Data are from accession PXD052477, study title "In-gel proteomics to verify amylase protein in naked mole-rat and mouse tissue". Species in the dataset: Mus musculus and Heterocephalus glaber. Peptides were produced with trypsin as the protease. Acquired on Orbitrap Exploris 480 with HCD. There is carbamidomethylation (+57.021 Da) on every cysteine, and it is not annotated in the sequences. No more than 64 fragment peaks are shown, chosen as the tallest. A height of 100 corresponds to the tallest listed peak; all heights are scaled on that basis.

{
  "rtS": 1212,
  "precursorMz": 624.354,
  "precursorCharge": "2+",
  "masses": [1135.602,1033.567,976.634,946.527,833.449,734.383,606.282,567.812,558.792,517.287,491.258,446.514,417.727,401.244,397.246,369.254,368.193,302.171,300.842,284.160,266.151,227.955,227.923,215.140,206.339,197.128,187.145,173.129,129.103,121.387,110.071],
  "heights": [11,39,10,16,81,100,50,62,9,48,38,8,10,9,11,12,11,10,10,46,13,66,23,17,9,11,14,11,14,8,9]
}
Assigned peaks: y(5) 491.258 | y(6) 606.282 | y(7) 734.383 | y(8) 833.449 | y(9) 946.527 | y(10) 1033.567 | y(10)^2 517.287 | y(11)^2 567.812 | b(2) 215.140 | b(3) 302.171 | b(2)-18 197.128 | b(3)-18 284.160 | b(4)-18 397.246 | a(2) 187.145 | internal-TSIV 401.244
Matches: {"ITSIVKDSSAAR": "99%"}
PTMs: none; Molecular formula: C52H94N16O19; Calculated mass: 1246.6881 Da; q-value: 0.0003; Measured neutral mass: 1246.693 Da